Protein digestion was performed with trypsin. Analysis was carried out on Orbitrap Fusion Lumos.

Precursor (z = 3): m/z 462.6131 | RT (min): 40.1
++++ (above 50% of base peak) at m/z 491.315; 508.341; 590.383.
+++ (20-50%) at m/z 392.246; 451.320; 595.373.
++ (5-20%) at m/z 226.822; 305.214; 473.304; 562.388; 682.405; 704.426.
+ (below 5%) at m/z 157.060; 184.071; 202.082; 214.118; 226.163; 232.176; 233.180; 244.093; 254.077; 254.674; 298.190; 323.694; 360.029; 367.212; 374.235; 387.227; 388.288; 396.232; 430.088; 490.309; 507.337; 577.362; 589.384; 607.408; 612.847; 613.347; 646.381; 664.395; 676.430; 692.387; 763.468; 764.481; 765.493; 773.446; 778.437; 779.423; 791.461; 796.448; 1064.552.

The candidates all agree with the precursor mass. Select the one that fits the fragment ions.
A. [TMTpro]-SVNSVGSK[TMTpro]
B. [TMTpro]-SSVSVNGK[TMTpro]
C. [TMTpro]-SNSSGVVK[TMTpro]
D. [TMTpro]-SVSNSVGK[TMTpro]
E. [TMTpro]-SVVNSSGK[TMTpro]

E, sequence [TMTpro]-SVVNSSGK[TMTpro].

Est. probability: 0.99
Fragment matches: 451.320 (y1+), 226.163 (y1++), 508.341 (y2+), 254.674 (y2++), 595.373 (y3+), 298.190 (y3++), 682.405 (y4+), 796.448 (y5+), 392.246 (b1+), 491.315 (b2+), 590.383 (b3+), 704.426 (b4+), 791.461 (b5+), 577.362 (y3-H2O+), 664.395 (y4-H2O+), 778.437 (y5-H2O+), 779.423 (y5-NH3+), 473.304 (b2-H2O+), 773.446 (b5-H2O+), 562.388 (a3+), 676.430 (a4+), 763.468 (a5+), 184.071 (internal NS-H2O), 202.082 (internal NS), 214.118 (internal VN), 305.214 (intact tag)